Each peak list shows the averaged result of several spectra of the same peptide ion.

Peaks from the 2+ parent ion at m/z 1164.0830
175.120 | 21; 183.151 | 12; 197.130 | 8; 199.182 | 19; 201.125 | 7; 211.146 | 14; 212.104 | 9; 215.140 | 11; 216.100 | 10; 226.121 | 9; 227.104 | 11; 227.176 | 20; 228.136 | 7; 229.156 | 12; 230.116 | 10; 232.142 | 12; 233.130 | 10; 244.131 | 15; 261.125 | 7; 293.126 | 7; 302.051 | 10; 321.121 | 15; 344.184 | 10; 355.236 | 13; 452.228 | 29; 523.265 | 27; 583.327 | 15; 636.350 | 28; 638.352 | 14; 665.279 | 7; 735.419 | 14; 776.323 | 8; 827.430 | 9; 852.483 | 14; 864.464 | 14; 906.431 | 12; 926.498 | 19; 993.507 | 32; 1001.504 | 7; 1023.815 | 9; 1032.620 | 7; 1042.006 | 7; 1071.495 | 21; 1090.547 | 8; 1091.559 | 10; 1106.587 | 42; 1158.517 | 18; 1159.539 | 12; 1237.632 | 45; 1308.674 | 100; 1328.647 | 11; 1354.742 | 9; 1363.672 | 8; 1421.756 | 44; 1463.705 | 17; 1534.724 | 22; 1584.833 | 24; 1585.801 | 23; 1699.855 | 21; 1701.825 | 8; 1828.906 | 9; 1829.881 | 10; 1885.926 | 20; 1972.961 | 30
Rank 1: LLQSGEDYIAMLEEVLAGYGR, 0.99
Modifications: none | Molecular formula: C103H163N25O34S | Monoisotopic mass: 2326.1515 Da | Backbone bonds with an ion: 18 of 20 | Order not shown by the fragments: G18-Y19
Matched peaks:
175.120: y1+
199.182: a2+
216.100: internal QS
227.176: b2+
232.142: y2+
355.236: b3+
452.228: y4+
523.265: y5+
636.350: y6+
735.419: y7+
864.464: y8+
906.431: b8+
993.507: y9+
1001.504: b9-H2O+
1042.006: y19-H2O++
1090.547: b10+
1091.559: b10+ iso1
1106.587: y10+
1237.632: y11+
1308.674: y12+
1421.756: y13+
1463.705: b13+
1584.833: y14+
1699.855: y15+
1828.906: y16+
1829.881: y16+ iso1
1885.926: y17+
1972.961: y18+

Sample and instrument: The material is from Escherichia coli. Peptide fragmentation: HCD.